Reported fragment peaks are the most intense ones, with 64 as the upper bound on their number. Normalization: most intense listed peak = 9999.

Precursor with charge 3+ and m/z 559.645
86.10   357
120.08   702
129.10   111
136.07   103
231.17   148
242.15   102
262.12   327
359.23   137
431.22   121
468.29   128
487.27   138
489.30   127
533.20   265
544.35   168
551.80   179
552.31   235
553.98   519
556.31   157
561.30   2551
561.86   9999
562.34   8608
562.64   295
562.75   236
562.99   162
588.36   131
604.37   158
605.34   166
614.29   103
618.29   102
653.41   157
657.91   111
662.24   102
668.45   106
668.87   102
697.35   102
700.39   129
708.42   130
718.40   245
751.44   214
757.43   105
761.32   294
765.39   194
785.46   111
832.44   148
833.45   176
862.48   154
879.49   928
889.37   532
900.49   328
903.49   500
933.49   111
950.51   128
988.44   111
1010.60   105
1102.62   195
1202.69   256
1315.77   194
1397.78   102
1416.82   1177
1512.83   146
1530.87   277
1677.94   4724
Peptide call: FNTLVAKADEVQTLK, 0.90
Modifications: none | Formula: C75H125N19O24 | Intensity explained: 9% | Bond coverage: 5 of 14 | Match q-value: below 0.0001 | Order taken from the database: F1-N2, T3-V5, A6-K7, D9-V11, Q12-K15
Annotation: [(120.08, "imm(F)"), (553.98, "precursor-NH3 3+"), (903.49, "y8"), (86.10, "imm(L/I)"), (262.12, "b2"), (1102.62, "y10"), (832.44, "y7"), (1512.83, "b14-H2O"), (708.42, "y13 2+"), (700.39, "y6-NH3"), (489.30, "y4"), (129.10, "y1-H2O"), (757.43, "b7-NH3")]

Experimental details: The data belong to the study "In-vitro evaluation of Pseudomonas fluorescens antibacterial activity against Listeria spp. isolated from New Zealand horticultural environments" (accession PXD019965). Species sampled: Pseudomonas fluorescens. Sample conditions: material: cells; medium: BHI broth; time: 24 h growth; extract: whole-cell lysate, tryptic digest. Proteins were proteolysed with trypsin. MS/MS acquired on TripleTOF 6600.